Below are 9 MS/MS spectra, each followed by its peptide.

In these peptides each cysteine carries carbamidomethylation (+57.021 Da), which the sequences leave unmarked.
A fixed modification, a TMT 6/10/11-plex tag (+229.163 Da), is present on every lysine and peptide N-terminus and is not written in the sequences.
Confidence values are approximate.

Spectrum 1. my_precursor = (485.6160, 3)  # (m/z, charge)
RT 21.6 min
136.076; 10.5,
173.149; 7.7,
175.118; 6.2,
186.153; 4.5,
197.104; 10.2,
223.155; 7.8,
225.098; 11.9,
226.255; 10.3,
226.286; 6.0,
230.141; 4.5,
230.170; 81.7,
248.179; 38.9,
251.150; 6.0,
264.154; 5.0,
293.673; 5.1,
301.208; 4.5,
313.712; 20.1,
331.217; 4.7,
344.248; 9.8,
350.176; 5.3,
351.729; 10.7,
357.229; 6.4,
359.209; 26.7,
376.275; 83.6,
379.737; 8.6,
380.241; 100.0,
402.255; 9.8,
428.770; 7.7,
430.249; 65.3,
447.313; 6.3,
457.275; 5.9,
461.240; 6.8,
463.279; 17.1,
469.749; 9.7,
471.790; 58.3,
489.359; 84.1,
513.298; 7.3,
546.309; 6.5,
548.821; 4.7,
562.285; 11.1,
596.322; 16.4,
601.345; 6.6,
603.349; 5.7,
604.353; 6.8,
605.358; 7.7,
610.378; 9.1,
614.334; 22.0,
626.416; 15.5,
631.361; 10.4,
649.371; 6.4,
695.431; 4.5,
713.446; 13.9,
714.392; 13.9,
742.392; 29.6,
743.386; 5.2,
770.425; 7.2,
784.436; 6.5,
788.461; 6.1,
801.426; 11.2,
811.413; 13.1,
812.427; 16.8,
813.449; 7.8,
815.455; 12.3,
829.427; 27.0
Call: EAPSQSHLK 99%
Explained peaks: 197.104 = SH-28 internal, 223.155 = HL-28 internal, 225.098 = SH internal, 230.170 = tag ion, 251.150 = HL internal, 313.712 = y3^2, 331.217 = a1, 357.229 = y4^2, 359.209 = b1, 376.275 = y1, 402.255 = a2, 430.249 = b2, 489.359 = y2, 513.298 = y7^2, 548.821 = y8^2, 596.322 = b4-18, 614.334 = b4, 626.416 = y3, 695.431 = y4-18, 713.446 = y4, 714.392 = a5, 742.392 = b5, 801.426 = a6, 811.413 = b6-18, 829.427 = b6

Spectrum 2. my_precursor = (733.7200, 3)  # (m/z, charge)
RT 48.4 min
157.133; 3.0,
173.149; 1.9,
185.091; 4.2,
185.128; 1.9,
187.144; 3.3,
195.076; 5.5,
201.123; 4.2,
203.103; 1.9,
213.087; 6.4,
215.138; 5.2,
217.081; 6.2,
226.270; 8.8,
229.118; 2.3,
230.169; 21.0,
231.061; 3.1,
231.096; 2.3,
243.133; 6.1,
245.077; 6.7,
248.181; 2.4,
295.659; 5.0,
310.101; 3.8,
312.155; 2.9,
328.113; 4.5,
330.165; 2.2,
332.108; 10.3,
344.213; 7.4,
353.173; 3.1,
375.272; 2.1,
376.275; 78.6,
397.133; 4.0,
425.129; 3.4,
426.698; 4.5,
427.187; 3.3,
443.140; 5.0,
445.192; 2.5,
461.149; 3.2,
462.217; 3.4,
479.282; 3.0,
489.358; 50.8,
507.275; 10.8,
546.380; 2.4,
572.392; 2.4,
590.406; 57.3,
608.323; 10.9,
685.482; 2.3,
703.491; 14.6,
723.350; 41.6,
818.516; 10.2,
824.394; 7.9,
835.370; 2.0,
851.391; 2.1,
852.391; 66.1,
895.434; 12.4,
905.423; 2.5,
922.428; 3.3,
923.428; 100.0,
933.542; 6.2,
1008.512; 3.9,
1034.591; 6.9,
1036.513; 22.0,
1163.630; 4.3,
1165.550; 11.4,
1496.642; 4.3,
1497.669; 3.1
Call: NYTDEAIETDDLTIK 99%
Explained peaks: 157.133 = AI-28 internal, 185.128 = AI internal, 187.144 = LT-28 internal, 201.123 = DL-28 internal, 203.103 = ET-28 internal, 213.087 = ET-18 internal, 215.138 = LT internal, 217.081 = TD internal, 229.118 = DL internal, 230.169 = tag ion, 231.061 = DD internal, 231.096 = ET internal, 243.133 = IE internal, 245.077 = DE internal, 312.155 = DLT-18 internal, 330.165 = DLT internal, 332.108 = TDD internal, 344.213 = b1, 376.275 = y1, 445.192 = TDDL internal, 461.149 = ETDD internal, 479.282 = a2, 489.358 = y2, 507.275 = b2, 572.392 = y3-18, 590.406 = y3, 608.323 = b3, 685.482 = y4-18, 703.491 = y4, 723.350 = b4, 818.516 = y5, 824.394 = a5, 835.370 = b5-17, 852.391 = b5, 895.434 = a6, 905.423 = b6-18, 923.428 = b6, 933.542 = y6, 1008.512 = a7, 1034.591 = y7, 1036.513 = b7, 1163.630 = y8, 1165.550 = b8, 1496.642 = b11

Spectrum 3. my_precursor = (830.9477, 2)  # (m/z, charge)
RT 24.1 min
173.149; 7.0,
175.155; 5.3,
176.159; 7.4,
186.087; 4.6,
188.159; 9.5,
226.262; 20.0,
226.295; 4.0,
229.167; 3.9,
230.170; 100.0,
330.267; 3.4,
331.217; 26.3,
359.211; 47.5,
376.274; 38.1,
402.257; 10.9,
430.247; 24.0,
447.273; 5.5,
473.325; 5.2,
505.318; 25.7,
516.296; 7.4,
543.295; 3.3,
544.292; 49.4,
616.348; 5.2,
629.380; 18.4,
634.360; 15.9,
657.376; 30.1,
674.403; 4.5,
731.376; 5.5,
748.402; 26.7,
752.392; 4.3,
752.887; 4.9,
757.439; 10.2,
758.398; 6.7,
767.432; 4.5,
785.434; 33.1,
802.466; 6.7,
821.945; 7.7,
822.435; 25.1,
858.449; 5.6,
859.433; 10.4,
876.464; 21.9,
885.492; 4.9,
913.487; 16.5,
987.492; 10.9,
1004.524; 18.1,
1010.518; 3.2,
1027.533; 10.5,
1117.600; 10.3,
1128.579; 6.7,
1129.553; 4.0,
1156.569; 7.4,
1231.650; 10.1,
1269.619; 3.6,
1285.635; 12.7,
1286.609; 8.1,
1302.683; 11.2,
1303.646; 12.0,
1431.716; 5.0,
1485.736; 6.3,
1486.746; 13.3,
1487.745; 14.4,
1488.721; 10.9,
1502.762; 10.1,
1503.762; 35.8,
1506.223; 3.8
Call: EANLQQNEEK 99%
Explained peaks: 186.087 = AN internal, 230.170 = tag ion, 331.217 = a1, 359.211 = b1, 376.274 = y1, 402.257 = a2, 430.247 = b2, 505.318 = y2, 516.296 = a3, 544.292 = b3, 616.348 = y3-18, 629.380 = a4, 634.360 = y3, 657.376 = b4, 731.376 = y4-17, 748.402 = y4, 757.439 = a5, 767.432 = b5-18, 785.434 = b5, 821.945 = parent-18^2, 822.435 = parent-17^2, 858.449 = y5-18, 859.433 = y5-17, 876.464 = y5, 885.492 = a6, 913.487 = b6, 987.492 = y6-17, 1004.524 = y6, 1010.518 = b7-17, 1027.533 = b7, 1117.600 = y7, 1128.579 = a8, 1156.569 = b8, 1231.650 = y8, 1302.683 = y9

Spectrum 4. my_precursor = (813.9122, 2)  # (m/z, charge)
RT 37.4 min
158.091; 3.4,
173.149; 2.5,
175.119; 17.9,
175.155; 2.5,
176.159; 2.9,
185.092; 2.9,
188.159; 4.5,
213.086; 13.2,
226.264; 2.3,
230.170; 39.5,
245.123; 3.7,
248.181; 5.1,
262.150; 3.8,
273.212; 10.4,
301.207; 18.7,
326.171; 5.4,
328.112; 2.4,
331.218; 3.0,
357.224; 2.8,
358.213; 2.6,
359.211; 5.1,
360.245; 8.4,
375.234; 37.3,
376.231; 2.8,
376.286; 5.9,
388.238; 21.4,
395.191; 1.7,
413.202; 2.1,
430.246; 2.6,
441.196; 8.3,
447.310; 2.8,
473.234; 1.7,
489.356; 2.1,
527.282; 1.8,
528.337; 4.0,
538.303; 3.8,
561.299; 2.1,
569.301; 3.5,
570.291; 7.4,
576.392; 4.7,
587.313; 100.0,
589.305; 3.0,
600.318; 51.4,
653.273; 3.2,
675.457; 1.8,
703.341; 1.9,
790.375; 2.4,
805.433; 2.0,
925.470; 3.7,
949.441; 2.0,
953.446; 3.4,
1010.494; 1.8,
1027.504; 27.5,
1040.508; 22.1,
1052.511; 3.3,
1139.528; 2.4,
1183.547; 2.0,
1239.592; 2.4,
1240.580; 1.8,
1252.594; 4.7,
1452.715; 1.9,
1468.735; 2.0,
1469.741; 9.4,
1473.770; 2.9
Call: ASPDPDLDPDLSR 99%
Explained peaks: 158.091 = y1-17, 175.119 = y1, 185.092 = SP internal, 213.086 = PD internal, 230.170 = tag ion, 245.123 = y2-17, 262.150 = y2, 273.212 = a1, 301.207 = b1, 326.171 = PDL internal, 328.112 = DPD internal, 357.224 = y3-18, 360.245 = a2, 375.234 = y3, 388.238 = b2, 413.202 = PDLS internal, 441.196 = DPDL internal, 473.234 = y4-17, 569.301 = y5-18, 570.291 = y5-17, 587.313 = y5, 600.318 = b4, 653.273 = PDPDLD internal, 1027.504 = y9, 1040.508 = b8, 1239.592 = y11, 1252.594 = b10, 1452.715 = b12

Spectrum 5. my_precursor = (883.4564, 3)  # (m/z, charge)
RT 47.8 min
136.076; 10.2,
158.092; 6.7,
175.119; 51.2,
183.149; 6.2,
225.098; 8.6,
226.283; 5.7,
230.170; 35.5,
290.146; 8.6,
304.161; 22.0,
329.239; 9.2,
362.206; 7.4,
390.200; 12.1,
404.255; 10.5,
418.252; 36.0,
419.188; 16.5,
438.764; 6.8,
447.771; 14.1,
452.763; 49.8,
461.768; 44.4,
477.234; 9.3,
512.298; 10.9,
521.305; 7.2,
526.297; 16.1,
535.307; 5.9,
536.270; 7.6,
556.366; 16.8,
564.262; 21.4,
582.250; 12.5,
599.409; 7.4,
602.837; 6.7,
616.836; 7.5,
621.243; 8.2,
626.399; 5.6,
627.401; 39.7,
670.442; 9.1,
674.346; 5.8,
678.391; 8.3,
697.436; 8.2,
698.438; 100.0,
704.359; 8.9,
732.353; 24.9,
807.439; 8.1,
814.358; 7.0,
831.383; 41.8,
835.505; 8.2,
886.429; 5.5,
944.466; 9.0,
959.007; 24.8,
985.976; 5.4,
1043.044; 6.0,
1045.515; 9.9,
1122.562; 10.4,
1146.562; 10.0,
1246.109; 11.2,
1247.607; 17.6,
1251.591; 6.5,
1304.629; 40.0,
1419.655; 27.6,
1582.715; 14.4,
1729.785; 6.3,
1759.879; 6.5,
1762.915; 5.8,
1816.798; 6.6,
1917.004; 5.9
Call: CSSPAPGPGKEWEEYVQIR 99%
Explained peaks: 136.076 = imm. Y, 158.092 = y1-17, 175.119 = y1, 230.170 = tag ion, 362.206 = a1, 390.200 = b1, 477.234 = b2, 536.270 = a3, 564.262 = b3, 678.391 = y5, 704.359 = a5, 732.353 = b5, 807.439 = y6, 886.429 = b7, 959.007 = y14^2, 985.976 = b14^2, 1043.044 = y16^2, 1122.562 = y8, 1251.591 = y9, 1762.915 = y12, 1917.004 = y14

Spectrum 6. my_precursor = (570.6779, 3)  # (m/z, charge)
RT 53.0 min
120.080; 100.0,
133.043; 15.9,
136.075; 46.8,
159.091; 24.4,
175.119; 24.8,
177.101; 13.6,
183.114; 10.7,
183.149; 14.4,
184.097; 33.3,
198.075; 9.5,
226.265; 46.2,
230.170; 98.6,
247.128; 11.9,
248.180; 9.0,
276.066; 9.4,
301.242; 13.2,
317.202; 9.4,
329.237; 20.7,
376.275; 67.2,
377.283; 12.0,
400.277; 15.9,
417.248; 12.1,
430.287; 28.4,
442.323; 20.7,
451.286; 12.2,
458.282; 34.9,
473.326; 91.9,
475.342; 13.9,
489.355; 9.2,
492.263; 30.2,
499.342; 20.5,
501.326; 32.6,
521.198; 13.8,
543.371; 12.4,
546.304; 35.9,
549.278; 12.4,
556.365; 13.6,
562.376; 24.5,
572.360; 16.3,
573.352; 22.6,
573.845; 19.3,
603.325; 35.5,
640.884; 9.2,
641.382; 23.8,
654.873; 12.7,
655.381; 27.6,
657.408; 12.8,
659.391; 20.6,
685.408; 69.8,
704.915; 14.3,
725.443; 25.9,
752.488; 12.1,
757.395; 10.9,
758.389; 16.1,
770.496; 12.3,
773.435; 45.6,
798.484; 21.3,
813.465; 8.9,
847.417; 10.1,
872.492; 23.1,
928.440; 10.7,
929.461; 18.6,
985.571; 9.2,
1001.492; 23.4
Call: STGALNVLYSVK 99%
Explained peaks: 136.075 = imm. Y, 230.170 = tag ion, 317.202 = b1, 376.275 = y1, 475.342 = y2, 546.304 = b4, 562.376 = y3, 641.382 = b5-18, 659.391 = b5, 725.443 = y4, 773.435 = b6, 872.492 = b7

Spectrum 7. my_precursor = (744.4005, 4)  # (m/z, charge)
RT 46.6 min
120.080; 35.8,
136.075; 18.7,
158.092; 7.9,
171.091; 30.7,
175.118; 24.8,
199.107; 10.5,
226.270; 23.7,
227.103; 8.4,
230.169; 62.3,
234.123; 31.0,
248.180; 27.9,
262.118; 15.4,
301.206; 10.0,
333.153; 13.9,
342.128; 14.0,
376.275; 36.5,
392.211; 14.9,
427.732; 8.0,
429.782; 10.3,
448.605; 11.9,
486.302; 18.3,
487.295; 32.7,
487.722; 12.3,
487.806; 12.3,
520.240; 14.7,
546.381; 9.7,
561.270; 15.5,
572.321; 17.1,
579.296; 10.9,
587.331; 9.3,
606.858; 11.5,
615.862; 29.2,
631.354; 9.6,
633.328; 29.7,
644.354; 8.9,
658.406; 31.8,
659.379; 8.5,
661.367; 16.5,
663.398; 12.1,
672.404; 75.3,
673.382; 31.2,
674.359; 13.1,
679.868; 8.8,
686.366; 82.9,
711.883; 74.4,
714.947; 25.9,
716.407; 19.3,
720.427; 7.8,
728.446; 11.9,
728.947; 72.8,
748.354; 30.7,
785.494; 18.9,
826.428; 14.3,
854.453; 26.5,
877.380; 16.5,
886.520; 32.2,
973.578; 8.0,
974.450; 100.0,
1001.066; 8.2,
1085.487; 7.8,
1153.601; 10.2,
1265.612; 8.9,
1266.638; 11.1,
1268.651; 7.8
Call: RKDDGISLLISDTQPEDLNSGSR 99%
Explained peaks: 158.092 = y1-17, 175.118 = y1, 230.169 = tag ion, 342.128 = PED internal, 429.782 = b3^2, 448.605 = b8^3, 486.302 = b9^3, 487.295 = b4^2, 487.722 = y9^2, 520.240 = y5, 606.858 = b7-18^2, 615.862 = b7^2, 633.328 = y6, 663.398 = b8-18^2, 672.404 = b8^2, 720.427 = b9-17^2, 728.947 = b9^2, 748.354 = y7, 785.494 = b10^2, 886.520 = b12^2, 973.578 = b4, 974.450 = y9, 1001.066 = b14^2, 1085.487 = y10-17

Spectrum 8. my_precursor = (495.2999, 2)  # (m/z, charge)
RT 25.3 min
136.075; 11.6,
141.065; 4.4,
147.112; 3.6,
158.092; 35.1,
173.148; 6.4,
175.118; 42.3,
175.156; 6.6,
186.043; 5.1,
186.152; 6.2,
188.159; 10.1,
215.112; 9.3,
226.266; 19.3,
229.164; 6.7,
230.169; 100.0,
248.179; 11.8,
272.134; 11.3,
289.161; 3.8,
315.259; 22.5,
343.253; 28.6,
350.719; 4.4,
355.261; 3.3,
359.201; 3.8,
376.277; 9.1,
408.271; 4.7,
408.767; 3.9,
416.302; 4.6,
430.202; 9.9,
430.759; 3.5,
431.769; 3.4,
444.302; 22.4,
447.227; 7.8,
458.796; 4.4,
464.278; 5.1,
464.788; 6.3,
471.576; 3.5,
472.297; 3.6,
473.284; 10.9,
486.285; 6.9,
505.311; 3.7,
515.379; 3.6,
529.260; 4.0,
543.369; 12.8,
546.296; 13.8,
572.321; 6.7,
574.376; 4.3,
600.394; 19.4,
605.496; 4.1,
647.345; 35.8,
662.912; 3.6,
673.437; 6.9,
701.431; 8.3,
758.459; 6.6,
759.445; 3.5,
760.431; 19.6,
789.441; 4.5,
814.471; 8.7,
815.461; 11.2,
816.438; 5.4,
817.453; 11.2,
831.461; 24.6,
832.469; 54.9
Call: LTVGTGGR 99%
Explained peaks: 158.092 = y1-17, 175.118 = y1, 215.112 = y2-17, 230.169 = tag ion, 272.134 = y3-17, 289.161 = y3, 315.259 = a1, 343.253 = b1, 416.302 = a2, 430.202 = y5-17, 444.302 = b2, 447.227 = y5, 515.379 = a3, 543.369 = b3, 546.296 = y6, 600.394 = b4, 647.345 = y7, 701.431 = b5, 758.459 = b6

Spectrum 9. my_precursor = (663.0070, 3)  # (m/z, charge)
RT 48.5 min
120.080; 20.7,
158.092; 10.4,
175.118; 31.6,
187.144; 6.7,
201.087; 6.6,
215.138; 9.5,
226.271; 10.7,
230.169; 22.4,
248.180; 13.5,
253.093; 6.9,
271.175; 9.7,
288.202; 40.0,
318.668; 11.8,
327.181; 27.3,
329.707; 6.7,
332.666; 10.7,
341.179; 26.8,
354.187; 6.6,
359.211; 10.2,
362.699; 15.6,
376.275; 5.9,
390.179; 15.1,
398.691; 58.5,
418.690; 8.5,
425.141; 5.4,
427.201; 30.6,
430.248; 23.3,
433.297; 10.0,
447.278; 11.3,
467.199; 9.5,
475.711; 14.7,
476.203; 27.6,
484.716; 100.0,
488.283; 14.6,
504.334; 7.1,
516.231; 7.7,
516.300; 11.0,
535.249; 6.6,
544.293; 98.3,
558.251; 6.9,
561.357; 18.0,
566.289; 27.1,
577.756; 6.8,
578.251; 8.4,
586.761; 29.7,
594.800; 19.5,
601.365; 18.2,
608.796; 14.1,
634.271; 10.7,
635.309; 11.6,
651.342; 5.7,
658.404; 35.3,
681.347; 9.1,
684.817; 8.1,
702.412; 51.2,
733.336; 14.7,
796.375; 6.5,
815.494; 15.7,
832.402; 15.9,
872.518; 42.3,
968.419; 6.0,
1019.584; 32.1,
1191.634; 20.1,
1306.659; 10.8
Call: EANHDGDFGITLAELR 99%
Explained peaks: 120.080 = imm. F, 158.092 = y1-17, 175.118 = y1, 187.144 = IT-28 internal, 201.087 = AE internal, 215.138 = IT internal, 230.169 = tag ion, 253.093 = HD internal, 271.175 = y2-17, 288.202 = y2, 332.666 = b4-17^2, 341.179 = b4^2, 359.211 = b1, 390.179 = b5-17^2, 398.691 = b5^2, 418.690 = b6-17^2, 425.141 = HDGD internal, 427.201 = b6^2, 430.248 = b2, 475.711 = b7-18^2, 476.203 = b7-17^2, 484.716 = b7^2, 488.283 = y4, 516.300 = a3, 544.293 = b3, 558.251 = b8^2, 577.756 = b9-18^2, 578.251 = b9-17^2, 586.761 = b9^2, 601.365 = y5, 681.347 = b4, 684.817 = b11-18^2, 702.412 = y6, 796.375 = b5, 815.494 = y7, 872.518 = y8, 968.419 = b7, 1019.584 = y9, 1191.634 = y11, 1306.659 = y12

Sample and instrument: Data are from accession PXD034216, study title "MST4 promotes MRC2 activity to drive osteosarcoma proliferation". The analysed material came from Homo sapiens. Sample conditions: strain: SaOS-2; material: osteosarcoma cells; tmt mix: MST4 overexpression and empty vector control, three replicates each. Digestion protease: trypsin. The spectra come from Orbitrap Fusion, and fragmentation was by HCD.